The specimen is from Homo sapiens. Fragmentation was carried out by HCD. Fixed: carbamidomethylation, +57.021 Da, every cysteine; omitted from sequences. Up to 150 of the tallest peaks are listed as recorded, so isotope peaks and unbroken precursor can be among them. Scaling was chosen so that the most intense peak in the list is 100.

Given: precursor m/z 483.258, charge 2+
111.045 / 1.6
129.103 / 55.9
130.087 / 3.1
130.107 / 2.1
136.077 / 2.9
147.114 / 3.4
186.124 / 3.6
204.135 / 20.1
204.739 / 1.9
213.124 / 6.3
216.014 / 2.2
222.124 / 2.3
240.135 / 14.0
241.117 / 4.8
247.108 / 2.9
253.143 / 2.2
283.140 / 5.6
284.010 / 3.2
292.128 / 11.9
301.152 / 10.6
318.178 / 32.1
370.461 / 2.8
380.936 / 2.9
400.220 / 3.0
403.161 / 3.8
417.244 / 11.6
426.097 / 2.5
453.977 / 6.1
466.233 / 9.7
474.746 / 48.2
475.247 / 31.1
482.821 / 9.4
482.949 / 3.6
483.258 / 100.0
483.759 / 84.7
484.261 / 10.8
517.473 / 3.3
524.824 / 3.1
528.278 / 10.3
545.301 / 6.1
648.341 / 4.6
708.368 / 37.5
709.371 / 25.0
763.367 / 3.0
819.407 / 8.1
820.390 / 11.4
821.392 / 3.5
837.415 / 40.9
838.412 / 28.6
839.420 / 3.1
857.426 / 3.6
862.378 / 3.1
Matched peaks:
483.258	precursor^2
483.759	precursor^2 isotope
129.103	y1-H2O
474.746	precursor-NH3^2
837.415	y7
708.368	y6
318.178	y3
475.247	precursor-NH3^2 isotope
838.412	y7 isotope
709.371	y6 isotope
204.135	y2
240.135	b2-H2O
292.128	int YQ
417.244	y4
820.390	y7-NH3
484.261	precursor^2 2nd isotope
301.152	y3-NH3
528.278	y5-NH3
819.407	b7
545.301	y5
241.117	b2-NH3
648.341	b5
186.124	y2-H2O
821.392	y7-NH3 isotope
147.114	y1
130.087	y1-NH3
839.420	y7 2nd isotope
400.220	y4-NH3
136.077	imm(Y)
130.107	y1-H2O isotope
Best candidate: KEYQVNGK
Est. probability: 0.99
Source protein: Neuronal-specific septin-3 (SEPTIN3, Q9UH03)
Position in protein: 268-275
Observed mass: 964.501 Da